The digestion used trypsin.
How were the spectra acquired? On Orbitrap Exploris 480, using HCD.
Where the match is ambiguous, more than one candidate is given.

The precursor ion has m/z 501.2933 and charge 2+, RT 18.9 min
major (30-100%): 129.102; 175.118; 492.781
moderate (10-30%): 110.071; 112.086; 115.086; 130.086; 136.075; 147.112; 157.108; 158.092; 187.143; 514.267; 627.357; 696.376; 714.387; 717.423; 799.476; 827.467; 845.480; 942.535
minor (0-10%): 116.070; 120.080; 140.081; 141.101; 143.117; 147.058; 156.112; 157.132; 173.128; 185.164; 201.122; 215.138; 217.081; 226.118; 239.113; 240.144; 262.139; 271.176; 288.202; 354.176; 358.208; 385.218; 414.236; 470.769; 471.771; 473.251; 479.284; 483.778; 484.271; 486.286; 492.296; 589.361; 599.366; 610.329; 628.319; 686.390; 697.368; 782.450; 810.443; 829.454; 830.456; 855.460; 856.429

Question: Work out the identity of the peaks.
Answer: 175.118 [y_1], 288.202 [y_2], 589.361 [y_5], 717.423 [y_6], 845.480 [y_7], 514.267 [b_4], 627.357 [b_5], 714.387 [b_6], 827.467 [b_7], 414.236 [b_7++], 157.108 [y_1-H2O], 158.092 [y_1-NH3], 271.176 [y_2-NH3], 358.208 [y_3-NH3], 610.329 [b_5-NH3], 696.376 [b_6-H2O], 697.368 [b_6-NH3], 810.443 [b_7-NH3], 686.390 [a_6], 799.476 [a_7], 492.296 [precursor-H2O++], 492.781 [precursor-NH3++], 173.128 [internal LS-CO], 187.143 [internal TL-CO], 201.122 [internal LS], 215.138 [internal TL], 112.086 [imm(R-NH3)]

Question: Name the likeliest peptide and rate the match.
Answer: RQQTLSLR
Match probability: 99%
Could also be: none

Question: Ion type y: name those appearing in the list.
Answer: y1, y2, y5, y6 and y7.

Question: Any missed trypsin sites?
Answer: The sequence shows 1: after R1.

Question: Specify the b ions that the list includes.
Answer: b4, b5, b6 and b7.